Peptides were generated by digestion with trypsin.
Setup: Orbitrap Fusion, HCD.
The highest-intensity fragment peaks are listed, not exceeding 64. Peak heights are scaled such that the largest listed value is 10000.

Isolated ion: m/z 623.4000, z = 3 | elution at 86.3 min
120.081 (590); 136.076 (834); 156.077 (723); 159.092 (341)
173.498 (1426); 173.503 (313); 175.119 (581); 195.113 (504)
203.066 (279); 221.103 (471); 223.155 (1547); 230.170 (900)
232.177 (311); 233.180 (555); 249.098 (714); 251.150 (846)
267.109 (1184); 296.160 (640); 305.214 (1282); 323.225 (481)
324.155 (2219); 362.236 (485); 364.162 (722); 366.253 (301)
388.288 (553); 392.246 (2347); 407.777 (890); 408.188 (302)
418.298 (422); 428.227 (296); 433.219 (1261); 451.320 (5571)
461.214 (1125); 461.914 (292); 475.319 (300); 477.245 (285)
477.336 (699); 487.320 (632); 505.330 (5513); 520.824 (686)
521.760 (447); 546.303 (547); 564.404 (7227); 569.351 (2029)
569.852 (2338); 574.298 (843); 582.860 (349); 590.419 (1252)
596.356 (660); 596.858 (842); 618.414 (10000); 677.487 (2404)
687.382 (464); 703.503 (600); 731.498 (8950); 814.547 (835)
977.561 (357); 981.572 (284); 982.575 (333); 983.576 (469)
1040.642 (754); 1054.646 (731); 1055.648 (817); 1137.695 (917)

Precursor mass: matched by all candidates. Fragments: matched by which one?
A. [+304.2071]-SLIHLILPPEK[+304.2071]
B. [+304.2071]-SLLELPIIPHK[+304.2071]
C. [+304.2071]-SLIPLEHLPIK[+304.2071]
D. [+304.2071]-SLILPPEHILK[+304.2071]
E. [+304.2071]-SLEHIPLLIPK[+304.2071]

D ([+304.2071]-SLILPPEHILK[+304.2071]). b and y ions with a match: 4 for A, 4 for B, 7 for C, 15 for D and 4 for E.

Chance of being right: 0.99
Labelled peaks: internal-PP 195.113, internal-HI-CO 223.155, internal-EH-H2O 249.098, internal-HI 251.150, internal-EH 267.109, whole tag 305.214, internal-PPE 324.155, internal-PEH 364.162, b1 392.246, y4++ 407.777, y1 451.320, internal-PPEH 461.214, internal-PEHI 477.245, a2 477.336, b2-H2O 487.320, b2 505.330, y6++ 520.824, y2 564.404, y7++ 569.351, y7++ M+1 569.852, internal-PPEHI 574.298, a3 590.419, b8++ 596.356, b8++ M+1 596.858, b3 618.414, y3 677.487, internal-PPEHIL 687.382, a4 703.503, b4 731.498, y4 814.547, y6 1040.642, b7 1054.646, b7 M+1 1055.648, y7 1137.695